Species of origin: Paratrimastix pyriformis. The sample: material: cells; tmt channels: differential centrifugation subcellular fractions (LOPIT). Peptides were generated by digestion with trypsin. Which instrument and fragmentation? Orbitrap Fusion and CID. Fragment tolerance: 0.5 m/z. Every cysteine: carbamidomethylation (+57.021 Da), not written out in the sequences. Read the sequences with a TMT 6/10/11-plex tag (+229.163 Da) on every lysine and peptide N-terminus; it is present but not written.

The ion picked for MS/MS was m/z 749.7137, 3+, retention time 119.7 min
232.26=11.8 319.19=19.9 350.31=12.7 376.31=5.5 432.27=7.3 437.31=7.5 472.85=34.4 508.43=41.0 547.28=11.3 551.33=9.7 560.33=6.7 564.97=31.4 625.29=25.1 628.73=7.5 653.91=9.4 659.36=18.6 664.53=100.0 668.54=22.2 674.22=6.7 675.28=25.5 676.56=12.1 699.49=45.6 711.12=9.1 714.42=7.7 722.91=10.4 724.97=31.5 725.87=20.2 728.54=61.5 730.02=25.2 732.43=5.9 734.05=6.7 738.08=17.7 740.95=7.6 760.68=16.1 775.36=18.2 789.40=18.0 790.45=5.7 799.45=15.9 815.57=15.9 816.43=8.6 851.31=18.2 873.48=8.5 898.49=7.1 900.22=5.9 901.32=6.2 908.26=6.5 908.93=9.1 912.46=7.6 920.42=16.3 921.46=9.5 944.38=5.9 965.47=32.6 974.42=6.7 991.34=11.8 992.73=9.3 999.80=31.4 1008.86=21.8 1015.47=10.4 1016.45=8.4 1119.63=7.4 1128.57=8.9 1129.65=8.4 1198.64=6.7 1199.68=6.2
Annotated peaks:
| m/z | ion |
|---|---|
| 232.26 | y2 |
| 319.19 | y3 |
| 432.27 | y4 |
| 547.28 | y5 |
| 675.28 | y7 |
| 789.40 | y8 |
| 920.42 | y9 |
| 991.34 | y10 |
| 1119.63 | y11 |
| 560.33 | y11++ |
| 674.22 | b4 |
| 873.48 | b6 |
| 944.38 | b7 |
| 472.85 | b7++ |
| 1015.47 | b8 |
| 508.43 | b8++ |
| 1128.57 | b9 |
| 564.97 | b9++ |
| 628.73 | b10++ |
| 664.53 | b11++ |
| 730.02 | b12++ |
| 815.57 | b14++ |
| 851.31 | b15++ |
| 965.47 | b17++ |
| 1008.86 | b18++ |
| 974.42 | y10-NH3 |
| 551.33 | y11-H2O++ |
| 999.80 | b18-H2O++ |
| 790.45 | y8 13C |
| 921.46 | y9 13C |
| 1016.45 | b8 13C |
Peptide: TVEDAQAALQAMNGADISGR 0.99
Precursor error: +1.3 ppm; Cleavages seen: 14 of 19; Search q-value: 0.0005; Neutral mass: 2246.119 Da; Specificity: one end was not made by the enzyme; Stretches of unproven order: T1-D4, A5-Q6, G19-R20